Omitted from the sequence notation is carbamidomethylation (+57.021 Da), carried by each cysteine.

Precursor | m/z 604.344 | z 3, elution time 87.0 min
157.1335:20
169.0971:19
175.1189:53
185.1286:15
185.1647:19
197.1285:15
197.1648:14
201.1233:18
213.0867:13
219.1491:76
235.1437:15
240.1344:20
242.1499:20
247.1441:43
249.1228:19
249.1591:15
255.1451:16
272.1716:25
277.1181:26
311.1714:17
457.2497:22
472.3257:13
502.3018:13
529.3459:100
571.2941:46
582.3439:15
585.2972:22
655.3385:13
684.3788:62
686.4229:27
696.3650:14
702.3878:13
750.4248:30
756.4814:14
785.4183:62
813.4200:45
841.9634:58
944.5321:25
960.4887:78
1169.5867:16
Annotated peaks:
175.1189,y1
472.3257,y4
529.3459,y5
756.4814,y7
785.4183,y15(2+)
841.9634,y16(2+)
1169.5867,b11
585.2972,b11(2+)
242.1499,int IGA
Peptide matches:
1. KLLDRGEAGDNIGALLR | strong, 90%
Modifications: none
Elemental formula: C77H135N25O25
Explained intensity: 31%
Cleavages seen: 7 of 16
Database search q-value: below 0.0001
Order not fixed by the main ion series: L3-D10, A14-L16
Probable co-eluting peptide: VFFELNGQPR (2+, m/z 603.82): b2 247.1441, y2 272.1716, y4 457.2497, y5 571.2941, y6 684.3788, y7 813.4200, y8 960.4887

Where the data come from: The study's record names Alteromonas macleodii and Ruegeria pomeroyi DSS-3. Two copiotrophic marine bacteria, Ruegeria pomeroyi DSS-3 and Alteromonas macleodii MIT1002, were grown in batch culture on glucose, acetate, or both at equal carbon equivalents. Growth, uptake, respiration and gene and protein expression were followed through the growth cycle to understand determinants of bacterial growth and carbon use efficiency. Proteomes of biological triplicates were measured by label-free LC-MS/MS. The sample: strain: DSS-3; material: cells; medium: glucose + acetate. Proteolysis was carried out with trypsin. The data come from Orbitrap Fusion.